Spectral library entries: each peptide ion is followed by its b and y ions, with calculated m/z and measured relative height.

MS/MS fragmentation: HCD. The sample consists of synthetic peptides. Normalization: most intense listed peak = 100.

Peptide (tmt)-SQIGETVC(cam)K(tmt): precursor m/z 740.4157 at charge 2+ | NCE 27
(317.202 49) b1
(376.276 45) y1
(445.261 82) b2
(536.306 60) y2
(558.345 86) b3
(615.366 19) b4
(635.375 19) y3
(736.422 64) y4
(744.409 53) b5
(845.457 29) b6
(865.465 16) y5
(922.487 100) y6
(944.525 19) b7
(1035.571 40) y7
(1104.556 12) b8
(1163.629 19) y8

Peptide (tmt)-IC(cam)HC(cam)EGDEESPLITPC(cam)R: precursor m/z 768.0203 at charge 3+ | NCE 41
(175.119 51) y1
(320.676 23) b3++
(335.150 5) y2
(343.254 46) b1
(400.691 32) b4++
(432.202 39) y3
(465.212 27) b5++
(493.723 19) b6++
(503.285 100) b2
(533.250 38) y4
(551.236 76) b7++
(615.758 13) b8++
(640.344 72) b3
(646.334 43) y5
(680.279 3) b9++
(759.418 27) y6
(800.375 8) b4
(856.471 51) y7
(929.417 7) b5
(943.503 21) y8
(986.439 3) b6
(1072.546 10) y9
(1101.465 14) b7
(1201.588 7) y10
(1230.508 5) b8
(1373.637 4) y12

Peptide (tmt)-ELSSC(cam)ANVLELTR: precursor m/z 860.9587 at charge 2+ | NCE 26
(175.119 53) y1
(276.167 12) y2
(359.213 100) b1
(389.251 54) y3
(472.297 66) b2
(518.293 14) y4
(559.329 36) b3
(631.377 17) y5
(646.361 17) b4
(730.446 8) y6
(806.392 17) b5
(844.489 14) y7
(877.429 13) b6
(915.526 17) y8
(991.472 29) b7
(1075.556 17) y9
(1090.540 36) b8
(1162.589 29) y10
(1203.624 21) b9
(1249.620 53) y11
(1332.667 35) b10
(1362.705 50) y12
(1445.751 9) b11
(1546.798 13) b12

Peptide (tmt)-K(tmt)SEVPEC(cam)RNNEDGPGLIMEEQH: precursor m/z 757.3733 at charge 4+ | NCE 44
(156.077 100) y1
(284.135 3) y2
(294.218 3) b1++
(337.734 4) b2++
(402.255 41) b3++
(413.178 3) y3
(451.789 21) b4++
(500.316 2) b5++
(542.221 2) y4
(558.300 2) b10+++
(564.837 8) b6++
(587.428 8) b1
(601.314 3) b11+++
(639.656 28) b12+++
(644.852 2) b7++
(658.663 17) b13+++
(673.261 3) y5
(674.460 3) b2
(691.014 7) b14+++
(710.021 44) b15+++
(722.903 2) b8++
(747.716 7) b16+++
(779.924 1) b9++
(803.503 12) b3
(836.946 2) b10++
(901.467 2) b11++
(902.571 9) b4
(958.980 27) b12++
(987.491 14) b13++
(1036.018 2) b14++
(1064.528 24) b15++
(1121.070 8) b16++
(1128.667 3) b6
(1177.612 1) b17++